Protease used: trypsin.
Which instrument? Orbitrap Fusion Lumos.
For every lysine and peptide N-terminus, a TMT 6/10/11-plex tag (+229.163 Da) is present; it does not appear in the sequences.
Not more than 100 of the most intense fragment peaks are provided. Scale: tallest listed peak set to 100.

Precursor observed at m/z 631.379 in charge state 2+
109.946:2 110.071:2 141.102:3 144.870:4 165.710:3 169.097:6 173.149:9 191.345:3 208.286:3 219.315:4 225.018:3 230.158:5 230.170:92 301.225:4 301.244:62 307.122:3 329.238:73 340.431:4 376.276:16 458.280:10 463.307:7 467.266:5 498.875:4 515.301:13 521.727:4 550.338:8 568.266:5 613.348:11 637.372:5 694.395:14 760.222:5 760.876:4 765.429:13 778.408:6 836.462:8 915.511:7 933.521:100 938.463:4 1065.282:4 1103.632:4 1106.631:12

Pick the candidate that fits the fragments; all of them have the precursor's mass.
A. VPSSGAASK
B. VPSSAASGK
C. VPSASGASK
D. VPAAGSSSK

Chosen: D (VPAAGSSSK).

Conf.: 99%
Fragment matches:
141.102	int(PA-CO)
169.097	int(PA)
230.170	whole tag
301.244	a1+
329.238	b1+
376.276	y1+
463.307	y2+
467.266	y8++
550.338	y3+
637.372	y4+
694.395	y5+
765.429	y6+
836.462	y7+
915.511	y8-H2O+
933.521	y8+